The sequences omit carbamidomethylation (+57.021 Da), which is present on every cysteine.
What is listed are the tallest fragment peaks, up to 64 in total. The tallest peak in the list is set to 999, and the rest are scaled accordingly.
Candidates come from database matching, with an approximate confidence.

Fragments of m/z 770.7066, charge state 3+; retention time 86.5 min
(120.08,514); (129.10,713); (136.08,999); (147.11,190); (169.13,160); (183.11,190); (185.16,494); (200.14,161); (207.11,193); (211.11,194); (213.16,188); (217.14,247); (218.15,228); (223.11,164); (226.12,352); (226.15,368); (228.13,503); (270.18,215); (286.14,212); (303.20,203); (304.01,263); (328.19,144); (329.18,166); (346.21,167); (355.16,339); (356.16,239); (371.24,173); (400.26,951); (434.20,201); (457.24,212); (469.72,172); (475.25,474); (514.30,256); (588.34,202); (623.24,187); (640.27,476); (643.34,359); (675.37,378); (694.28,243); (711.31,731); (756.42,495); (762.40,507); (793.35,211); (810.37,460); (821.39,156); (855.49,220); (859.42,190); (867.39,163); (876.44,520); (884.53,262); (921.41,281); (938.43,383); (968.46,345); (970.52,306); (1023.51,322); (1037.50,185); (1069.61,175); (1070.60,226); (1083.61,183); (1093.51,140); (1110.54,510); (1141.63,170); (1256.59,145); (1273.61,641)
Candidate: INPQEGNNAVYSFNSSIEQAK - 0.99
PTMs: none | Theoretical neutral mass: 2309.0924 Da | Mass error: +2.4 ppm | Share of listed intensity explained: 51% | Cleavages seen: 14 of 20 | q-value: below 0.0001 | Species: Helicobacter cinaedi | Observed mass: 2309.098 Da | Order not fixed by the main ion series: I1-N2, P3-N8
Peaks accounted for: 120.08 [F immonium], 129.10 [y(1)-H2O], 136.08 [Y immonium], 147.11 [y(1)], 200.14 [a(2)], 211.11 [b(2)-NH3], 218.15 [y(2)], 226.12 [internal-PQ], 228.13 [b(2)], 329.18 [y(3)-NH3], 346.21 [y(3)], 355.16 [internal-PQE], 457.24 [y(4)-H2O], 475.25 [y(4)], 588.34 [y(5)], 640.27 [internal-PQEGNN], 675.37 [y(6)], 762.40 [y(7)], 859.42 [y(8)-NH3], 867.39 [b(8)], 876.44 [y(8)], 921.41 [b(9)-NH3], 938.43 [b(9)], 1023.51 [y(9)], 1037.50 [b(10)], 1093.51 [y(10)-NH3], 1110.54 [y(10)], 1256.59 [y(11)-NH3], 1273.61 [y(11)]

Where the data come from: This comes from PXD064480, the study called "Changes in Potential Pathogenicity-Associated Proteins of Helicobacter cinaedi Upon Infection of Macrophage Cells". The sample material stems from Helicobacter cinaedi CCUG 18818 = ATCC BAA-847. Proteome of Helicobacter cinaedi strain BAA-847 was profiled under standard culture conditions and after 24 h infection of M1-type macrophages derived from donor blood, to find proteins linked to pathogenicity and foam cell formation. Experimental condition: strain: ATCC BAA-847. Protein cleavage by trypsin. For these measurements the instrument was Q Exactive HF.